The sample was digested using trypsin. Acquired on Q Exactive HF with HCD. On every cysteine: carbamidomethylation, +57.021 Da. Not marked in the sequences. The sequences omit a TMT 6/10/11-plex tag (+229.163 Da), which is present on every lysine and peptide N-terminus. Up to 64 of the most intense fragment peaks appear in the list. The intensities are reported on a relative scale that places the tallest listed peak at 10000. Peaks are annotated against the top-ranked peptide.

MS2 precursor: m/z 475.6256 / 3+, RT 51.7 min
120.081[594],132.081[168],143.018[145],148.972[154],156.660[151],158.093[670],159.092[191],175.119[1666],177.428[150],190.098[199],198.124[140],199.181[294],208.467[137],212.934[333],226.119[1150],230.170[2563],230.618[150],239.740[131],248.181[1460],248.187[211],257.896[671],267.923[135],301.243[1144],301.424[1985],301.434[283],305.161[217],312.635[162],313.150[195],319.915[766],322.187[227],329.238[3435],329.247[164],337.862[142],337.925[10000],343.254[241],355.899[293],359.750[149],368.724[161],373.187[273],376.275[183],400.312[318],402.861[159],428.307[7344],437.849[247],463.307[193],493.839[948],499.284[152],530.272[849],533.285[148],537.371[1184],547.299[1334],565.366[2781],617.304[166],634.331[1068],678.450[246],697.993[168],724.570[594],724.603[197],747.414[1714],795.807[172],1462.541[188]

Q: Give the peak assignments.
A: 175.12 -> y1 +R | 322.19 -> y2 +F | 547.30 -> y4 +PQ | 634.33 -> y5 +S | 747.41 -> y6 +I | 499.28 -> y8²⁺ +HI | 329.24 -> b1 +V | 428.31 -> b2 +V | 565.37 -> b3 +H | 678.45 -> b4 +I | 158.09 -> y1-NH3 | 305.16 -> y2-NH3 | 530.27 -> y4-NH3 | 617.30 -> y5-NH3 | 301.24 -> a1 | 400.31 -> a2 | 537.37 -> a3 | 198.12 -> internal PQ-CO | 226.12 -> internal PQ | 313.15 -> internal SPQ | 373.19 -> internal PQF | 120.08 -> Imm-F | 230.17 -> tag ion

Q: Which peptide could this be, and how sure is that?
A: VVHIISPQFR (99%)